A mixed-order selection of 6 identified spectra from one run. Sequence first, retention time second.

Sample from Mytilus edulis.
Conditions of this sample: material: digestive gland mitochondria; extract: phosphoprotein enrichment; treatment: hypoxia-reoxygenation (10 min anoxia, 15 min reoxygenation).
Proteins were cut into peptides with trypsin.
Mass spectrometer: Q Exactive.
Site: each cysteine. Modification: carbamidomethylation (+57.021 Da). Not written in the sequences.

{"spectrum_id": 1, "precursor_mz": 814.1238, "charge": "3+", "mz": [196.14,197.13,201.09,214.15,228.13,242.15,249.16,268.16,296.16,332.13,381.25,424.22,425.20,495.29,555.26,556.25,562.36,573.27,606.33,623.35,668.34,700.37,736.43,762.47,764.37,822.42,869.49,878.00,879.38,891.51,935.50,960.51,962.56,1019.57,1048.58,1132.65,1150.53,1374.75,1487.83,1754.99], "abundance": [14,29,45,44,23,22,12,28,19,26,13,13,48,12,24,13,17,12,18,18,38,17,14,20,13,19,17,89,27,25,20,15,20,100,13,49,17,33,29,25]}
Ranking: {"QIAEMLPGILNQLGAESLSSLKK": 0.99}
Ions assigned: 562.36 y5 | 762.47 y7 +SL | 891.51 y8 +E | 962.56 y9 +A | 1019.57 y10 +G | 1132.65 y11 +L | 1374.75 y13 +NQ | 1487.83 y14 +L | 1754.99 y17 +PGI | 878.00 y17++ | 242.15 b2 +QI | 573.27 b5 +AEM | 869.49 y17-NH3++ | 296.16 b3-NH3 | 424.22 b4-H2O | 425.20 b4-NH3 | 555.26 b5-H2O | 556.25 b5-NH3 | 668.34 b6-H2O | 822.42 b8-H2O | 935.50 b9-H2O | 1048.58 b10-H2O | 214.15 a2 | 201.09 internal AE | 228.13 internal LN | 268.16 internal LPG | 332.13 internal AEM | 381.25 internal LPGI | 495.29 internal PGILN | 623.35 internal PGILNQ
tR = 144.6 min

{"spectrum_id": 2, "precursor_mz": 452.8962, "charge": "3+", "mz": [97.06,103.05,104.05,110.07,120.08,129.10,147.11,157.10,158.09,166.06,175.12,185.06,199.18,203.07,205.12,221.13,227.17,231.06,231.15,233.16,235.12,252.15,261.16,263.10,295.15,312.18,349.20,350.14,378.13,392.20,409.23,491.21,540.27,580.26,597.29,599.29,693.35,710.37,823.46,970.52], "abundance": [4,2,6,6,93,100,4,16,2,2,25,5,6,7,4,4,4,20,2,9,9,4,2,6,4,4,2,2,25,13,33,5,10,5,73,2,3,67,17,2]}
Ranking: {"GVDDFIIGMPHR": 0.99}
Ions assigned: 175.12 y1 +R | 312.18 y2 +H | 409.23 y3 +P | 205.12 y3++ | 540.27 y4 +M | 597.29 y5 +G | 710.37 y6 +I | 823.46 y7 +I | 157.10 b2 +GV | 158.09 y1-NH3 | 295.15 y2-NH3 | 392.20 y3-NH3 | 580.26 y5-NH3 | 693.35 y6-NH3 | 129.10 a2 | 199.18 internal II-CO | 203.07 internal DD-CO | 227.17 internal II | 231.06 internal DD | 233.16 internal FI-CO | 235.12 internal PH | 261.16 internal FI | 263.10 internal DF | 378.13 internal DDF | 491.21 internal DDFI | 104.05 imm M | 110.07 imm H | 120.08 imm F
tR = 98.2 min

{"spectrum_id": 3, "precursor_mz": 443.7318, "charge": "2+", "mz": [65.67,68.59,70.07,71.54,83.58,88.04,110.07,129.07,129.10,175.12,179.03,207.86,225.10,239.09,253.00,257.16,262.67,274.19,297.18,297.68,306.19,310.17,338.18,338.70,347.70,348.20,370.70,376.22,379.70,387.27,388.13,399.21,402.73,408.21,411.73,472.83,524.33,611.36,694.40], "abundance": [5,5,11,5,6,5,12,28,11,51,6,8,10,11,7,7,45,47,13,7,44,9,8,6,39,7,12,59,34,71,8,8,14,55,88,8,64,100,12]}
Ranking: {"AGM[+15.9949]SHIVR": 0.99}
Ions assigned: 175.12 y1 +R | 274.19 y2 +V | 387.27 y3 +I | 524.33 y4 +H | 262.67 y4++ | 611.36 y5 +S | 306.19 y5++ | 379.70 y6++ +M[+15.9949] | 408.21 y7++ +G | 129.07 b2 +AG | 257.16 y2-NH3 | 297.18 y5-H2O++ | 694.40 y6-CH4SO | 347.70 y6-CH4SO++ | 370.70 y6-H2O++ | 376.22 y7-CH4SO++ | 399.21 y7-H2O++ | 411.73 p-CH4SO++ | 225.10 internal SH | 110.07 imm H
tR = 8.2 min

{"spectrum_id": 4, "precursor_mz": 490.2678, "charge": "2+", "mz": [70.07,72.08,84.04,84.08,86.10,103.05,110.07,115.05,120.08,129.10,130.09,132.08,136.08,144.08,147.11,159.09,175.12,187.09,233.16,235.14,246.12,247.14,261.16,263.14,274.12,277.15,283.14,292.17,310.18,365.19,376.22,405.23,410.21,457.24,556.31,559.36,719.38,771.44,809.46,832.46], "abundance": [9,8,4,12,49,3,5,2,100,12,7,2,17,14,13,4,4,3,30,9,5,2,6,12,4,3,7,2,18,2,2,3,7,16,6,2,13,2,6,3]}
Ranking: {"FLYVFYK": 0.99}
Ions assigned: 147.11 y1 +K | 310.18 y2 +Y | 457.24 y3 +F | 556.31 y4 +V | 719.38 y5 +Y | 832.46 y6 +L | 261.16 b2 +FL | 129.10 y1-H2O | 130.09 y1-NH3 | 292.17 y2-H2O | 233.16 a2 | 235.14 internal YV-CO | 247.14 internal VF | 263.14 internal YV | 277.15 internal LY | 376.22 internal LYV | 410.21 internal YVF | 72.08 imm V | 84.08 imm K-NH3 | 86.10 imm L/I | 120.08 imm F | 136.08 imm Y
tR = 95.9 min

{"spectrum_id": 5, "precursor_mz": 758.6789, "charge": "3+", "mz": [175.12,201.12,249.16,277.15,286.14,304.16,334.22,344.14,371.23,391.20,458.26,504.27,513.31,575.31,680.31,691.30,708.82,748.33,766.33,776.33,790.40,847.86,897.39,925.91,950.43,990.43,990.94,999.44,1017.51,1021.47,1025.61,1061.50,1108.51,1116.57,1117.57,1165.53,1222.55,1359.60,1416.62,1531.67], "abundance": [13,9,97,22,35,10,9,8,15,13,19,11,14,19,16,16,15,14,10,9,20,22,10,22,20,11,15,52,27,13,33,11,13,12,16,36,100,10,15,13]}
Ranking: {"YIFGVYDGHGGSACSQALSER": 0.99}
Ions assigned: 175.12 y1 +R | 304.16 y2 +E | 391.20 y3 +S | 504.27 y4 +L | 575.31 y5 +A | 790.40 y7 +SQ | 950.43 y8 +C | 1021.47 y9 +A | 1108.51 y10 +S | 1165.53 y11 +G | 1222.55 y12 +G | 1359.60 y13 +H | 680.31 y13++ | 1416.62 y14 +G | 708.82 y14++ | 766.33 y15++ +D | 847.86 y16++ +Y | 897.39 y17++ +V | 925.91 y18++ +G | 999.44 y19++ +F | 277.15 b2 +YI | 990.43 y19-H2O++ | 990.94 y19-NH3++ | 249.16 a2 | 201.12 internal LS
tR = 83.2 min

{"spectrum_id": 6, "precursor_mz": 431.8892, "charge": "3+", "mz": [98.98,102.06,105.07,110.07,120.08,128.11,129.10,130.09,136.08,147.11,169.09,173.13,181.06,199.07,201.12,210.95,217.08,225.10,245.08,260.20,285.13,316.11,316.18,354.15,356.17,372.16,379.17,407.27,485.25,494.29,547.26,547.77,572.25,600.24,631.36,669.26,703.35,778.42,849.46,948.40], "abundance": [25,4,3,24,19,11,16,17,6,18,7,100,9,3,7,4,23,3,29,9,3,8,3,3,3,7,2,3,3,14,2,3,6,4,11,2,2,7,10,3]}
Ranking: {"SIDEAFHSFLK": 0.99}
Ions assigned: 147.11 y1 +K | 260.20 y2 +L | 407.27 y3 +F | 494.29 y4 +S | 631.36 y5 +H | 316.18 y5++ | 778.42 y6 +F | 849.46 y7 +A | 547.26 y9++ +DE | 201.12 b2 +SI | 129.10 y1-H2O | 130.09 y1-NH3 | 173.13 a2 | 217.08 internal DE-CO | 225.10 internal HS | 245.08 internal DE | 285.13 internal FH | 316.11 internal DEA | 354.15 internal FHS-H2O | 356.17 internal AFH | 372.16 internal FHS | 485.25 internal HSFL | 102.06 imm E | 110.07 imm H | 120.08 imm F | 547.77 y9++ M+1
tR = 100.4 min